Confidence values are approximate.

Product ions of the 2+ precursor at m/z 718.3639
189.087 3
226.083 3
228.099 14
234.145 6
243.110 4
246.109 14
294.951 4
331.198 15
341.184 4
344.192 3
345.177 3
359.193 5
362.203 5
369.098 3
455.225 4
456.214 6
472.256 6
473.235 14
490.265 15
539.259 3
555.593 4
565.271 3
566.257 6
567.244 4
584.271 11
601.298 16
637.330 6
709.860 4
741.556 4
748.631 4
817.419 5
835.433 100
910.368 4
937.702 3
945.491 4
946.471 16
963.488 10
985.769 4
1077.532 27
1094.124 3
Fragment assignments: 234.145 = y2 +SK; 362.203 = y3 +Q; 490.265 = y4 +Q; 637.330 = y5 +F; 835.433 = y7 +PT; 963.488 = y8 +Q; 1077.532 = y9 +N; 189.087 = b2 +TS; 246.109 = b3 +G; 359.193 = b4 +L; 473.235 = b5 +N; 601.298 = b6 +Q; 946.471 = b9 +PTF; 344.192 = y3-H2O; 345.177 = y3-NH3; 472.256 = y4-H2O; 817.419 = y7-H2O; 945.491 = y8-H2O; 228.099 = b3-H2O; 341.184 = b4-H2O; 455.225 = b5-H2O; 456.214 = b5-NH3; 584.271 = b6-NH3; 331.198 = a4; 709.860 = parent-NH3++; 243.110 = NQ internal
Call: TSGLNQPTFQQSK [near certain]
Theoretical neutral mass: 1434.7103 Da
Matched intensity: 86%
Bonds covered: 9 of 12
Species: Homo sapiens
Precursor neutral mass: 1434.713 Da
Order taken from the database: T1-S2, P7-T8, S12-K13

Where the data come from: Sample source (organism): Homo sapiens. Fragmented using HCD.